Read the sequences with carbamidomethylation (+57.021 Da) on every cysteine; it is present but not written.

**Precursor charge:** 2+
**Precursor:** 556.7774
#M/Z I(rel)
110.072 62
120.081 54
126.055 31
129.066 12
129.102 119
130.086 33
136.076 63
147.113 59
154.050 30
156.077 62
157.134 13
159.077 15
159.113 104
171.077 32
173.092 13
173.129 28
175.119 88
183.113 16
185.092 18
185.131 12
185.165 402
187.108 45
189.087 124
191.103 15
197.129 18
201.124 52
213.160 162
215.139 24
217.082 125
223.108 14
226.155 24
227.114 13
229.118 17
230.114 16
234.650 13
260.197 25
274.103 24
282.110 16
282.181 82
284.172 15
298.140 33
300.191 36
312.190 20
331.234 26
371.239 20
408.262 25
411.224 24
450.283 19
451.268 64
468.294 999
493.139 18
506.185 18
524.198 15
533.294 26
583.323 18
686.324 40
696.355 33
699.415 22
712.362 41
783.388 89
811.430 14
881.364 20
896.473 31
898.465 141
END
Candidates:
  SEISYSDALK (prob. 99%)
Modifications: none
Formula: C48H77N11O19
Calculated monoisotopic mass: 1111.5397 Da
Precursor error: +0.5 ppm
Backbone bonds with an ion: 7 of 9
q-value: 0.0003
Order taken from the database: S1-E2, S6-D7
Matched peaks:
  217.082 b(2)
  189.087 a(2)
  129.102 y(1)-H2O
  783.388 y(7)
  136.076 imm. Y
  147.113 y(1)
  130.086 y(1)-NH3
  696.355 y(6)
  896.473 y(8)
  533.294 y(5)
  331.234 y(3)
  260.197 y(2)

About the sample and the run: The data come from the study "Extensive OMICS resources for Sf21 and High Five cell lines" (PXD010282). Organisms in this study: Spodoptera frugiperda and Trichoplusia ni. Sample details: strain: Sf21; material: cells; extract: tryptic peptides, high pH reversed-phase prefractionated; method: MaxQuant Andromeda peak list, HCD FTMS. The peptides come from proteins digested with trypsin. Multiply charged fragments may be listed at their singly charged m/z, since the data were charge-deconvoluted.